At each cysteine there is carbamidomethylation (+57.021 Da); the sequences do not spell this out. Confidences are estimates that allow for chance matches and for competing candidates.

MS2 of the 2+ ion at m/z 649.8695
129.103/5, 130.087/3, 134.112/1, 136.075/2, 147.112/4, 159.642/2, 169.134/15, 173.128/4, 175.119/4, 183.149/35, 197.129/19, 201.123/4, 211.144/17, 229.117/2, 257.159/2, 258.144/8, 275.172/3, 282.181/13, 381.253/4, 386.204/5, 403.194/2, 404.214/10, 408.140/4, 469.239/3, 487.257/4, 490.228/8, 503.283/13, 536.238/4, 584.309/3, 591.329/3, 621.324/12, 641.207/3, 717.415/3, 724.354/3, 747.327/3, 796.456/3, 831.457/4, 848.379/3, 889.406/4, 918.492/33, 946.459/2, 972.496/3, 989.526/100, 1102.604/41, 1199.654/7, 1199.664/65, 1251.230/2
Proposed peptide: VPIASNTIVEQK
ID confidence: 99%
PTMs: none
Intensity explained: 84%
Bond coverage: 10 of 11
Protein: Large ribosomal subunit protein uL30 (LOC113494180, A0A7E5VIM2)
Precursor neutral mass: 1297.724 Da
Order not shown by the fragments: T7-I8
Interpreted peaks: 129.103 -> y1-H2O | 130.087 -> y1-NH3 | 147.112 -> y1 | 169.134 -> a2 | 183.149 -> int. PI-CO | 197.129 -> b2 | 201.123 -> int. VE-CO | 211.144 -> int. PI | 229.117 -> int. VE | 257.159 -> y2-H2O | 258.144 -> y2-NH3 | 275.172 -> y2 | 282.181 -> int. PIA | 381.253 -> b4 | 386.204 -> y3-H2O | 404.214 -> y3 | 503.283 -> y4 | 591.329 -> y11-H2O^2 | 717.415 -> y6 | 796.456 -> b8 | 831.457 -> y7 | 918.492 -> y8 | 972.496 -> y9-NH3 | 989.526 -> y9 | 1102.604 -> y10 | 1199.664 -> y11

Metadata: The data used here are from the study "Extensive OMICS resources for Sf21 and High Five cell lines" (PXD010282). Species listed for the study: Spodoptera frugiperda and Trichoplusia ni. Proteins were cut into peptides with trypsin. Note that fragments of known charge are reported as if singly charged.